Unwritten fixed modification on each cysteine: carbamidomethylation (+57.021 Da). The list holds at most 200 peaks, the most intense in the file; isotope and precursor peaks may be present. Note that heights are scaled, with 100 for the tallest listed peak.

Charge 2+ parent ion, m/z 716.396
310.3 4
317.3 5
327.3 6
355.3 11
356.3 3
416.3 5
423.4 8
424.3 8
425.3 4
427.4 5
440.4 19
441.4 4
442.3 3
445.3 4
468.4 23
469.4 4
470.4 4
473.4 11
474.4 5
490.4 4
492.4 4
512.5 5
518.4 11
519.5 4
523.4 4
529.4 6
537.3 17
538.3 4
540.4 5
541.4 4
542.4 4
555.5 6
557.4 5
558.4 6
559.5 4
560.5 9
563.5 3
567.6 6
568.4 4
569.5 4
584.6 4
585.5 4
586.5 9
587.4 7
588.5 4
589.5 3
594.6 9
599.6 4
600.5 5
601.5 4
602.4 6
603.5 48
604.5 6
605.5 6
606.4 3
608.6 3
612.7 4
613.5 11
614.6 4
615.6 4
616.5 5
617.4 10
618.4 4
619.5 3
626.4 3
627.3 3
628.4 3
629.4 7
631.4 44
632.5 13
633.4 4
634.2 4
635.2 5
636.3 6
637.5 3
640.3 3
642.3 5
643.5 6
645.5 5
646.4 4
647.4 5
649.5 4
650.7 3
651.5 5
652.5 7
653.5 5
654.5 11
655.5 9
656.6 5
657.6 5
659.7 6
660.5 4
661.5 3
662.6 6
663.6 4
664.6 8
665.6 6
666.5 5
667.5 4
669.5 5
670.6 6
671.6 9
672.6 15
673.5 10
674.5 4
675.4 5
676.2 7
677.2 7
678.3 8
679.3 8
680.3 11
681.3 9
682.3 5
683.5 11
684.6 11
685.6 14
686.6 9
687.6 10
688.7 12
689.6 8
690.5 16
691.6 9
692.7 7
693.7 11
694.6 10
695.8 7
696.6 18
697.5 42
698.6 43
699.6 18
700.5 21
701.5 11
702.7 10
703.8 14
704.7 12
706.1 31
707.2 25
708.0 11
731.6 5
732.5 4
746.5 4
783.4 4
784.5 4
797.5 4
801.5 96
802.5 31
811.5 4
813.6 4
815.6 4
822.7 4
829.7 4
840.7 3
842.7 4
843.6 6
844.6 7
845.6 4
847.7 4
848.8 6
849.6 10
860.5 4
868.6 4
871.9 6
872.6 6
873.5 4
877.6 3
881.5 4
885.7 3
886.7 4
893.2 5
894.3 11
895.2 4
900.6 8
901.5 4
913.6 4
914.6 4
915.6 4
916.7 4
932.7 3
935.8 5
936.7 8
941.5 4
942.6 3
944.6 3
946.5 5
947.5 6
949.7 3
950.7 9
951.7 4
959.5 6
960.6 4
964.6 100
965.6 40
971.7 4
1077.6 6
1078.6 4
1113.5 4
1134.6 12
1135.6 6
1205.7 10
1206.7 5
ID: LLAGLYSPGSGQIR
Certainty: confident, 99%
Modified residues: none
Elemental formula: C64H106N18O19
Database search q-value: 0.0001
Fragment annotation: y9 at 964.6, y8 at 801.5, y12^2+ at 603.5, b6 at 631.4, y9 iso1 at 965.6, y8 iso1 at 802.5, b5 at 468.4, b7-H2O at 700.5, a5 at 440.4, b6 iso1 at 632.5, y11 at 1134.6, b4 at 355.3, b7-H2O iso1 at 701.5, y4 at 473.4, y12 at 1205.7, y6 at 617.4, y5 at 560.5, y11 iso1 at 1135.6, a4 at 327.3, y10 at 1077.6, b10 at 959.5, y9-H2O at 946.5, y12 iso1 at 1206.7, y3 at 416.3, y10 iso1 at 1078.6, b8-H2O at 797.5, y6 iso1 at 618.4, b5 iso1 at 469.4, b10-H2O at 941.5, b10 iso1 at 960.6, b4 iso1 at 356.3

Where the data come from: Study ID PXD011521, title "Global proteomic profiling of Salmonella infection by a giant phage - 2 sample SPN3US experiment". Digestion was done with trypsin. The experiment used LTQ Orbitrap Velos as its mass spectrometer. Expect fragment mass errors of up to 0.5 m/z.